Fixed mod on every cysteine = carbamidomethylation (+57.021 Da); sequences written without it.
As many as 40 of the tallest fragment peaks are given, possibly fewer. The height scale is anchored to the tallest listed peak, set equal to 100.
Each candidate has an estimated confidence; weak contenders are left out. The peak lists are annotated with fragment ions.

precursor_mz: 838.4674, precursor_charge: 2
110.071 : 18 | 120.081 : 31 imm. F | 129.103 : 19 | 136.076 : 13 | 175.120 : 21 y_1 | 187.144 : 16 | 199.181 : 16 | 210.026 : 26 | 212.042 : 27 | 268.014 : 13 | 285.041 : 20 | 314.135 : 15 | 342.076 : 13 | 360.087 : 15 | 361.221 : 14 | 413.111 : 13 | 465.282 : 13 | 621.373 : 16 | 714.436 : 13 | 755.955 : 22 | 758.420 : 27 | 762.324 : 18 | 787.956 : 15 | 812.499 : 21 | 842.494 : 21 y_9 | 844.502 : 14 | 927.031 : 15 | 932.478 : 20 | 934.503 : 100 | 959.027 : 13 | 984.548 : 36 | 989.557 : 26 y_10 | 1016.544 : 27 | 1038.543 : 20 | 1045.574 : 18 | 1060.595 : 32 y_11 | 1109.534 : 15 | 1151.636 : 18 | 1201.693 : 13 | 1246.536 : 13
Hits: {"STLSNLAFGNVLAAAAR": "90%"}
Mods: none
Monoisotopic mass: 1674.9053 Da
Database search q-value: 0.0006

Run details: The sample was obtained from Arabidopsis thaliana. The sample: strain: Col-0; genotype: wild type; treatment: 15N metabolic labelling. The protease used was trypsin. Fragmentation by HCD; spectra measured on Orbitrap Exploris 240.